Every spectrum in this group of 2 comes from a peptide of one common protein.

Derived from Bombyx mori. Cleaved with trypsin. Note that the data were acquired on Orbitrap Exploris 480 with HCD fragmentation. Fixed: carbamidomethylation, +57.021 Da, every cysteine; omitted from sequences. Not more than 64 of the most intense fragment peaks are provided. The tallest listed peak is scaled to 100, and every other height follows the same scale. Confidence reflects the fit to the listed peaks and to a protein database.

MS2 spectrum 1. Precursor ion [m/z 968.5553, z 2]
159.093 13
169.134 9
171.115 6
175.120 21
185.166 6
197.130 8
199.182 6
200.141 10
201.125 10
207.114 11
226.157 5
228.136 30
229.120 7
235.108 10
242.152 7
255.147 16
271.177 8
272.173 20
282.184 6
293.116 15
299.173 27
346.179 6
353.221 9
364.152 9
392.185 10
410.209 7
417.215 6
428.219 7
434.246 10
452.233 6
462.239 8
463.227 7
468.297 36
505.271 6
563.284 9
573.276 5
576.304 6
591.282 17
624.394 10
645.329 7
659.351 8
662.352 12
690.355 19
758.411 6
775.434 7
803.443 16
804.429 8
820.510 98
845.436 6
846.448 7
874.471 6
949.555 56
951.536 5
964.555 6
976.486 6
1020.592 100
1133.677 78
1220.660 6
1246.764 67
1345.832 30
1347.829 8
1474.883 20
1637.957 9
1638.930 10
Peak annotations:
175.120 y1
272.173 y2
468.297 y4
624.394 y6
820.510 y8
949.555 y9
1020.592 y10
1133.677 y11
1246.764 y12
1345.832 y13
1474.883 y14
228.136 b3
299.173 b4
462.239 b5
591.282 b6
690.355 b7
803.443 b8
255.147 y2-NH3
573.276 b6-H2O
200.141 a3
271.177 a4
434.246 a5
563.284 a6
662.352 a7
169.134 internal PV-CO
171.115 internal GL
197.130 internal PV
201.125 internal EV-CO
207.114 internal AY-CO
229.120 internal EV
235.108 internal AY
242.152 internal GLA
293.116 internal YE
353.221 internal PVGV
364.152 internal AYE
392.185 internal YEV
505.271 internal YEVI
Suggested sequence: GGLAYEVILAEPVGVPVPR
Reliability: secure

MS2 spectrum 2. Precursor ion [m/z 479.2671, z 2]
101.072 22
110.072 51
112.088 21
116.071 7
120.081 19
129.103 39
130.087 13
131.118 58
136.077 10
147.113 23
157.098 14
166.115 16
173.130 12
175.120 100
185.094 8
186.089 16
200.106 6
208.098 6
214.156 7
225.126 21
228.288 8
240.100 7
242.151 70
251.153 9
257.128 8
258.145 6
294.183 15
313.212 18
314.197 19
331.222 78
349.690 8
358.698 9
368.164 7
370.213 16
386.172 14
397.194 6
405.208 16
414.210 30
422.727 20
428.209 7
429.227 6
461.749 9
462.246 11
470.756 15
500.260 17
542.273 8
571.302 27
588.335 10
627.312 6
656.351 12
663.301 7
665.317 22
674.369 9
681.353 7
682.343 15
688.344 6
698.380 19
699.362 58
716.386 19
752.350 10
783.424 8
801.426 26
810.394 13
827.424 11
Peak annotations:
175.120 y1
331.222 y2
588.335 y5
716.386 y6
358.698 y6²⁺
422.727 y7²⁺
242.151 b2
370.213 b3
627.312 b6
783.424 b7
313.212 y2-H2O
314.197 y2-NH3
429.227 y3-NH3
500.260 y4-NH3
571.302 y5-NH3
698.380 y6-H2O
699.362 y6-NH3
349.690 y6-H2O²⁺
827.424 y7-NH3
414.210 y7-NH3²⁺
225.126 b2-NH3
214.156 a2
470.756 precursor-NH3²⁺
200.106 internal QA
257.128 internal QQ
386.172 internal QAAD
101.072 Q immonium
112.088 R-NH3 immonium
Suggested sequence: LQQAADRR
Reliability: probable

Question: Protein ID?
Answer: Stathmin (692907, A0A8R2C7C4).

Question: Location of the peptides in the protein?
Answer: GGLAYEVILAEPVGVPVPR (62-80), LQQAADRR (243-250).

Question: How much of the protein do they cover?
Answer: Coverage 8% (27/335 residues).